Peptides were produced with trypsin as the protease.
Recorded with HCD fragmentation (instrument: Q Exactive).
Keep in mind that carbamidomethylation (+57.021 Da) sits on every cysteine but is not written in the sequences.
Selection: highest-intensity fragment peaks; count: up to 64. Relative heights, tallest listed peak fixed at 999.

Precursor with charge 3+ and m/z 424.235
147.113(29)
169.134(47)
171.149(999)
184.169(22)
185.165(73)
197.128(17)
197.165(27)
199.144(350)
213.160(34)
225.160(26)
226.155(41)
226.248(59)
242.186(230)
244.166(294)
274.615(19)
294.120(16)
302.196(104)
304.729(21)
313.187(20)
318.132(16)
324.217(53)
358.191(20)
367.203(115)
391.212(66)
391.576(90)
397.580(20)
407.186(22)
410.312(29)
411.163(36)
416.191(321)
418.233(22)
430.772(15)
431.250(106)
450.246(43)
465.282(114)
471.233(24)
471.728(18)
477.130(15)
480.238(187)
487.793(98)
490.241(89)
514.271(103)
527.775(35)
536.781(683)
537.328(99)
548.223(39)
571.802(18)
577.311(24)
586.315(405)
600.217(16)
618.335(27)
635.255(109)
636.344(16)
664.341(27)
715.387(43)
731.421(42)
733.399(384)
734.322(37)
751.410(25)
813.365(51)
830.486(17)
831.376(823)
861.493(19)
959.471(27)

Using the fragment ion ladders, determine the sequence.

The precursor is at m/z 424.235, its charge is 3+, and its neutral mass is 1269.683 Da.

y fragments, read from the C-terminus, starting with one water and one proton (19.018):
y1 147.113: +128.095 = K
y2 244.166: +97.053 = P
y3 411.163: +166.997 = S(+79.97)
y4 548.223: +137.060 = H
y5 635.255: +87.032 = S
y6 734.322: +99.067 = V
y7 831.376: +97.054 = P
y8 959.471: +128.095 = K
Step from the final y ion to the whole peptide (MH+): 311.22 = unidentified residues

These steps get as far as [311.22 Da]KPVSHS[Phospho]PK, leaving the gaps open.

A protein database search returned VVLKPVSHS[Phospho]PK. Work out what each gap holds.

311.22 = VVL (calculated 311.221)
Calculated mass 1269.685 Da; observed 1269.683 Da.

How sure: very strong, 99%
Annotation: 147.113 = y1 | 244.166 = y2 | 411.163 = y3 | 548.223 = y4 | 274.615 = y4^2 | 635.255 = y5 | 318.132 = y5^2 | 734.322 = y6 | 831.376 = y7 | 416.191 = y7^2 | 959.471 = y8 | 480.238 = y8^2 | 536.781 = y9^2 | 358.191 = y9^3 | 586.315 = y10^2 | 391.212 = y10^3 | 199.144 = b2 | 430.772 = b8^2 | 514.271 = b9^2 | 226.155 = y2-H2O | 313.187 = y3-H3PO4 | 450.246 = y4-H3PO4 | 636.344 = y6-H3PO4 | 733.399 = y7-H3PO4 | 813.365 = y7-H2O | 367.203 = y7-H3PO4^2 | 407.186 = y7-H2O^2 | 861.493 = y8-H3PO4 | 431.250 = y8-H3PO4^2 | 471.233 = y8-H2O^2 | 471.728 = y8-NH3^2 | 487.793 = y9-H3PO4^2 | 527.775 = y9-H2O^2 | 537.328 = y10-H3PO4^2 | 577.311 = y10-H2O^2 | 465.282 = b9-H3PO4^2 | 171.149 = a2 | 391.576 = prec-H3PO4^3 | 418.233 = prec-H2O^3 | 169.134 = int(PV-CO) | 185.165 = int(VL-CO) | 197.128 = int(PV) | 213.160 = int(VL) | 242.186 = int(LK)